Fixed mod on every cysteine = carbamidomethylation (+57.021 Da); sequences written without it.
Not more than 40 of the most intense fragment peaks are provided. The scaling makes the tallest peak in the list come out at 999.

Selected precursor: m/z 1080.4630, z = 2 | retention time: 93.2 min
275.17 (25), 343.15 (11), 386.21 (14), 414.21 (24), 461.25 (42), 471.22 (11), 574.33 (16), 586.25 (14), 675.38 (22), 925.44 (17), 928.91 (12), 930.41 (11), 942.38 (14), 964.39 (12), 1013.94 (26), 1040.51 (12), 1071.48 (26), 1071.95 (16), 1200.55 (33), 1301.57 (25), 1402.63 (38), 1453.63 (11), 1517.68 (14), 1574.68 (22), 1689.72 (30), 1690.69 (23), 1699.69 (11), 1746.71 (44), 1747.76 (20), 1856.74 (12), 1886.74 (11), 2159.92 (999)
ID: GGADLGN[Deamidated]GDTTCDSYTLWQK [near certain, 99%]
Modifications: deamidation on N7 | Molecular formula: C90H134N24O36S | Measured neutral mass: 2158.911 Da
Peak labels:
275.17 y2
461.25 y3
574.33 y4
675.38 y5
1040.51 y8
1200.55 y9
1301.57 y10
1402.63 y11
1517.68 y12
1574.68 y13
1689.72 y14
1746.71 y15
930.41 y16^2
414.21 b5
471.22 b6
586.25 b7
1699.69 b17
942.38 b11-H2O
1071.48 p-H2O^2
1071.95 p-NH3^2
2159.92 p

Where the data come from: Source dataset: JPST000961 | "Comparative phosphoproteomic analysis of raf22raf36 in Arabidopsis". This one is from Arabidopsis thaliana. Proteins were subjected to digestion with trypsin. Instrument: TripleTOF 5600.